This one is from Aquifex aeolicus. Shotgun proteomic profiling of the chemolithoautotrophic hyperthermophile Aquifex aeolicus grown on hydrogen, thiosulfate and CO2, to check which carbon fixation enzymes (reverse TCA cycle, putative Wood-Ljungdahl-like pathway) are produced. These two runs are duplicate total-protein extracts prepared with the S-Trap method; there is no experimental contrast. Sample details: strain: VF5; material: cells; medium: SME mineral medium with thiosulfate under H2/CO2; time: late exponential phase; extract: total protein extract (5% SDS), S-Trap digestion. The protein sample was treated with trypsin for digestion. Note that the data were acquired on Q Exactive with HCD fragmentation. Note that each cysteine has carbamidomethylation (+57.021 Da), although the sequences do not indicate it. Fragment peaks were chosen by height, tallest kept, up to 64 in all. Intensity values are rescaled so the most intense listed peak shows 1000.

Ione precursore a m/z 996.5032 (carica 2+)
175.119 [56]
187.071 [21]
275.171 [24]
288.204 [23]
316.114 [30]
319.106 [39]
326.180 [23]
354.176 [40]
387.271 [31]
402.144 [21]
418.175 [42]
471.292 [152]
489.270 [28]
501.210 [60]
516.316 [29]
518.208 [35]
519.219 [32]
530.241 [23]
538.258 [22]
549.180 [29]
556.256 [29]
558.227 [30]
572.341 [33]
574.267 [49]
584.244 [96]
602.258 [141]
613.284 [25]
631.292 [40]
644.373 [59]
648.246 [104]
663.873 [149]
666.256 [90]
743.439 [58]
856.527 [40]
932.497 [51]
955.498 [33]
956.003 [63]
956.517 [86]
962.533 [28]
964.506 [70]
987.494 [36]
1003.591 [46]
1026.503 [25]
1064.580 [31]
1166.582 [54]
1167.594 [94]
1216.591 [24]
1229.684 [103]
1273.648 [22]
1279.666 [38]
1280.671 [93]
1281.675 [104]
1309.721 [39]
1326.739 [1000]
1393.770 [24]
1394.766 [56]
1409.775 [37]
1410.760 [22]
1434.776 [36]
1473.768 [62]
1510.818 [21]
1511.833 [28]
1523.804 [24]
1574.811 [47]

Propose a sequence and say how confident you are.
VGGGM(ox)TM(ox)PPEFIVQEVLR, 99%

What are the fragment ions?
y1 175.12 | y2 288.20 | internal-GGGM(ox) 319.11 | b5-CH4SO 354.18 | y3 387.27 | b5 418.18 | internal-EFIV 489.27 | b6-H2O 501.21 | y4 516.32 | b6 519.22 | b7-CH4SO 602.26 | y5 644.37 | b7-H2O 648.25 | y11²⁺ 663.87 | b7 666.26 | y6 743.44 | y7 856.53 | precursor-H2O²⁺ 987.49 | y8 1003.59 | y10 1229.68 | y11-NH3 1309.72 | y11 1326.74 | y12-CH4SO 1409.78 | y12 1473.77 | y13-CH4SO 1510.82 | y13-CH4SO iso1 1511.83 | y13 1574.81

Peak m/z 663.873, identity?
m/z 663.873 = y11²⁺; the last 11 residues (PPEFIVQEVLR), charge 2+.

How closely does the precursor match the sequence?
Error +3.1 ppm vs. calculated m/z 996.5001.

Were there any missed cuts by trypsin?
No.